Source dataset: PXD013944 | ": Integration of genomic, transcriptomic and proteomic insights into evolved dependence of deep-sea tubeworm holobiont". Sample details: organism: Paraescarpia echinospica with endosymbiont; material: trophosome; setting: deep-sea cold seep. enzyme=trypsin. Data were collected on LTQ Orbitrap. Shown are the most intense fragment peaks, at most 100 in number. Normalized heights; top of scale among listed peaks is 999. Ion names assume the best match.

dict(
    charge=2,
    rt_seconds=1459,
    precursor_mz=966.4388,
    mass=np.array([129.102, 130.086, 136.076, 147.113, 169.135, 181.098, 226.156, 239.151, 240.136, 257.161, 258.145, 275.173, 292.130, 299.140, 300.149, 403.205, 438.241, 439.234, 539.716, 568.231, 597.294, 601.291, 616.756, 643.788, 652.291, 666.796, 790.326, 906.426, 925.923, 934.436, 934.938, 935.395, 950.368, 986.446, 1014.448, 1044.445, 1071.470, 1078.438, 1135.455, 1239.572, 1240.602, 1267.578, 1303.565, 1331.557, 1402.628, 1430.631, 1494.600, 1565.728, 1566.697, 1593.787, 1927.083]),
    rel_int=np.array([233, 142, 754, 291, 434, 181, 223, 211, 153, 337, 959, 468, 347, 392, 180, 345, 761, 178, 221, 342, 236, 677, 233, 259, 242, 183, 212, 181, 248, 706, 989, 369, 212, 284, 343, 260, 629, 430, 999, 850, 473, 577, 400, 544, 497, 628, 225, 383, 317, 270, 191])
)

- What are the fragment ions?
  147.113 y1 +K, 275.173 y2 +Q, 438.241 y3 +Y, 601.291 y4 +Y, 790.326 b6, 950.368 b7 +C[Carbamidomethyl], 1078.438 b8 +Q, 539.716 b8^2, 1135.455 b9 +G, 568.231 b9^2, 616.756 b10^2 +P, 1331.557 b11 +V, 129.102 y1-H2O, 130.086 y1-NH3, 257.161 y2-H2O, 258.145 y2-NH3, 1267.578 b11-CH4SO, 1430.631 b12-CH4SO, 934.436 precursor-CH4SO^2, 136.076 imm. Y, 934.938 precursor-CH4SO^2 13C

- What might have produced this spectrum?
  M[Oxidation]IERDEC[Carbamidomethyl]QGPVYYQK
Conf.: 99%